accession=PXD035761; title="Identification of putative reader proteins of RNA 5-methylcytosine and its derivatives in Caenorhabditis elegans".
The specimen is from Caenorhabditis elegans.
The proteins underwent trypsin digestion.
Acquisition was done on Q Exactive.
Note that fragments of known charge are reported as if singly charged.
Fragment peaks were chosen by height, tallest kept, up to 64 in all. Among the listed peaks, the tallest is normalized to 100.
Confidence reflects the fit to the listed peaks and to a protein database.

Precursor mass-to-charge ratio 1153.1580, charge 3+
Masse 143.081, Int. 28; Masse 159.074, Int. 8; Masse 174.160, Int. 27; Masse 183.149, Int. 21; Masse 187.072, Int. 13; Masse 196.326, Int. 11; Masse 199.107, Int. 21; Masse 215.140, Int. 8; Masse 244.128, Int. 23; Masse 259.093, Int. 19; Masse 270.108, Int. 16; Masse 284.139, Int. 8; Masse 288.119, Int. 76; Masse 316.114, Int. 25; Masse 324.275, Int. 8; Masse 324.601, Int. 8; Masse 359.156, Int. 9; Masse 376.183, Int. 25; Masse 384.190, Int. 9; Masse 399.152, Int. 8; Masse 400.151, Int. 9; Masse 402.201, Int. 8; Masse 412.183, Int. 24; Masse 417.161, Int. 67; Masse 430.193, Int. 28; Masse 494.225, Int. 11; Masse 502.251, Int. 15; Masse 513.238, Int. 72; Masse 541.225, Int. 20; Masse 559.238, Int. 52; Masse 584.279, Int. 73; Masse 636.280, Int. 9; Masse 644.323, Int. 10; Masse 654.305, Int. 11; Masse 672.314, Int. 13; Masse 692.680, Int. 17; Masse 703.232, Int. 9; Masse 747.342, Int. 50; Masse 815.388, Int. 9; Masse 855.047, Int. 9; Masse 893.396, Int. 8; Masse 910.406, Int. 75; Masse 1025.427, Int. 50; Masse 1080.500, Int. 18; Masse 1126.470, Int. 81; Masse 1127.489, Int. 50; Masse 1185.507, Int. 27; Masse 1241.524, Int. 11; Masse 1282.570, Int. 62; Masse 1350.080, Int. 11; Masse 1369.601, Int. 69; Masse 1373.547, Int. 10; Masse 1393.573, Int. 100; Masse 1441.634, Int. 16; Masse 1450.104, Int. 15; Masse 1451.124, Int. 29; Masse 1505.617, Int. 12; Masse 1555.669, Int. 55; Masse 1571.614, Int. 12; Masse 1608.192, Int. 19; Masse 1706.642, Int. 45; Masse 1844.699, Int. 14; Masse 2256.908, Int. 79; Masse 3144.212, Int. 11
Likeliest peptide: AATGEEISAEELGGADLHC(triox)GESGVTDYYAHNDK
Conf.: 0.90
Not ruled out: none close
Mods: trioxidation on C19
Formula: C142H213N39O60S
Protein match: Probable methylcrotonoyl-CoA carboxylase beta chain, mitochondrial (mccc-2, P34385)
Observed mass: 3456.452 Da
Residues whose order the peaks leave open: G4-E5, A9-E11, G13-H18, G20-E21, G23-V24, N31-K33
Explained peaks: y26^2+ 1393.573, y9 1126.470, y21 2256.908, int(TGE) 288.119, y7 910.406, y5 584.279, y4 513.238, y12 1369.601, int(TGEE) 417.161, y11 1282.570, y14 1555.669, b6 559.238, y6 747.342, y8 1025.427, y15 1706.642, b5 430.193, b2 143.081, y22^2+ 1185.507, y3 376.183, int(GEE) 316.114, b5-H2O 412.183, b3 244.128, b6-H2O 541.225, int(EE) 259.093, int(TGE-H2O) 270.108, y27^2+ 1450.104, b7 672.314, int(GE) 187.072, y28-H2O^2+ 1505.617, y23-NH3^2+ 1241.524, b7-H2O 654.305, y25^2+ 1350.080, a7 644.323, y3-NH3 359.156, a5 402.201, int(TG) 159.074